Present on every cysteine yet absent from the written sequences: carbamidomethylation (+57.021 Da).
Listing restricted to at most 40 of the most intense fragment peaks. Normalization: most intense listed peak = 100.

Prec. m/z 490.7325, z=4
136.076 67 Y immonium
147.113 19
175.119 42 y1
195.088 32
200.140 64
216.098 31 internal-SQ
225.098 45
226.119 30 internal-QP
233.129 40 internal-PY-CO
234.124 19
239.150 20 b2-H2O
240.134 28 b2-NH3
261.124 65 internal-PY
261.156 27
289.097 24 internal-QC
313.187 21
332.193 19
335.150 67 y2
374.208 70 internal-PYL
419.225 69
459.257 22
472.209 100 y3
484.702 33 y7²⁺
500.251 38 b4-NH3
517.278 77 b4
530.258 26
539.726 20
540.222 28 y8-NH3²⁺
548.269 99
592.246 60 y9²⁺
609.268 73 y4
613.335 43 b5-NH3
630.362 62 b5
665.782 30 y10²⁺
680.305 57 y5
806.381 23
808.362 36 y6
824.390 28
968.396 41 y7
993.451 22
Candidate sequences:
- KQPYLFSQCQAHHCR, high
Modified residues: only the fixed ones
Molecular formula: C84H126N28O23S2
Monoisotopic mass: 1958.8992 Da
Explained intensity: 68%
Bonds covered: 10 of 14
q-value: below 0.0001
From protein: Leukotriene A(4) hydrolase (lta4h, A0A8P4G1J4)
Residues: 125-139
Taxon: Dicentrarchus labrax
Measured neutral mass: 1958.901 Da
Residues whose order the peaks leave open: K1-Y4, S7-Q8
Looks chimeric with: NIIHGSDSVESANK [z=3] - y1 147.113, y2 261.156, y3 332.193, y4 419.225, y5 548.269, b8 824.390, y10 993.451

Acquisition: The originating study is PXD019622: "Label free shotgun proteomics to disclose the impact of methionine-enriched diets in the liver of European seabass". The sample was prepared from Dicentrarchus labrax. Conditions of this sample: material: liver; time: 85 days of feeding. The proteins underwent trypsin digestion. Measurements were performed with Q Exactive as the instrument.